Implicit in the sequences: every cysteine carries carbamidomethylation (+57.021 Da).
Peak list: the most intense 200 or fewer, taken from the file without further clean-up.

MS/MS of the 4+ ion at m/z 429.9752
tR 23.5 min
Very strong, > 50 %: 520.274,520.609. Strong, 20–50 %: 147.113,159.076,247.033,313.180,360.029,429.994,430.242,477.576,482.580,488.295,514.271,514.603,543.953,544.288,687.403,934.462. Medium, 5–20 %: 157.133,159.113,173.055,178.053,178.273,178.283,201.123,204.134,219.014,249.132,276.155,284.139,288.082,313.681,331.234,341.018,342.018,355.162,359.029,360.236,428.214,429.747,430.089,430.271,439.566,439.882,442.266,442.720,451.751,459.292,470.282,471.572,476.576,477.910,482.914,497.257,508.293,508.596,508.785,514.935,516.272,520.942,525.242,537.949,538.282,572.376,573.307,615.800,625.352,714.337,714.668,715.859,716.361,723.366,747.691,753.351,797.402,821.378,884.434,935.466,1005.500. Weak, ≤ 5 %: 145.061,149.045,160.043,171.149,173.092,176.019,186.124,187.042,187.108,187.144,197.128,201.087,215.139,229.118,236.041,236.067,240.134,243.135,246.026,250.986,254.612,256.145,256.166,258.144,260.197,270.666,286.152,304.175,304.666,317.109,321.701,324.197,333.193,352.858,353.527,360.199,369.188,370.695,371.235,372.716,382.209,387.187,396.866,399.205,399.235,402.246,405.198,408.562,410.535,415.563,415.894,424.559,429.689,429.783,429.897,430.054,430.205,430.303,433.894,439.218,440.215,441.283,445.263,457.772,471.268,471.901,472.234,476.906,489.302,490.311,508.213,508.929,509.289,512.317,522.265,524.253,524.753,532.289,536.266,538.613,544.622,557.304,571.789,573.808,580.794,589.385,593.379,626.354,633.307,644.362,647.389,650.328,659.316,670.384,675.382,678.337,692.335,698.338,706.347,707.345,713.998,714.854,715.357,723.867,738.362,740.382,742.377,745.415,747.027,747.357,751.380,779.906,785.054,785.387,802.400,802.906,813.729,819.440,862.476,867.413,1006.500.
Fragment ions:
147.113 y1
159.076 b2
186.124 y2-H2O
187.108 y2-NH3
204.134 y2
304.666 y5-NH3++
313.180 y5++
313.681 y5++ 13C
360.236 y3
370.695 y6++
399.205 y7++
399.235 int. LER
410.535 b11+++
439.566 y11+++
442.720 y8++
470.282 y4-H2O
471.268 y4-NH3
482.580 y12+++
482.914 y12+++ 13C
488.295 y4
489.302 y4 13C
512.317 int. LERL
520.274 y13+++
520.609 y13+++ 13C
520.942 y13+++ 13C2
524.253 y9++
524.753 y9++ 13C
543.953 y14+++
544.288 y14+++ 13C
544.622 y14+++ 13C2
557.304 b5
571.789 y10-H2O++
580.794 y10++
625.352 y5
626.354 y5 13C
650.328 y11-NH3++
670.384 b6
714.854 y12-NH3++
715.357 y12-NH3++ 13C
723.366 y12++
723.867 y12++ 13C
740.382 y6
779.906 y13++
797.402 y7
867.413 y8-NH3
884.434 y8
Interpretation: SALERLYSGDHQRGK
Chance of being right: 99%
PTMs: none
Cleavages seen: 14 of 14
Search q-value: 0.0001
Stretches of unproven order: none
Likely also present: GDDLQAIK (2+), giving b2 173.055, y2 260.197, b3 288.082, y3 331.234, y4 459.292, y5 572.376, y6 687.403

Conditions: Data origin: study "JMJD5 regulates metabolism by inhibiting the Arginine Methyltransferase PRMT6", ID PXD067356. The study covers Homo sapiens and Mus musculus. Conditions of this sample: genotype: JMJD5 wild type. Protease for the digest: trypsin. Spectra were acquired by HCD fragmentation; the instrument was Orbitrap Fusion Lumos.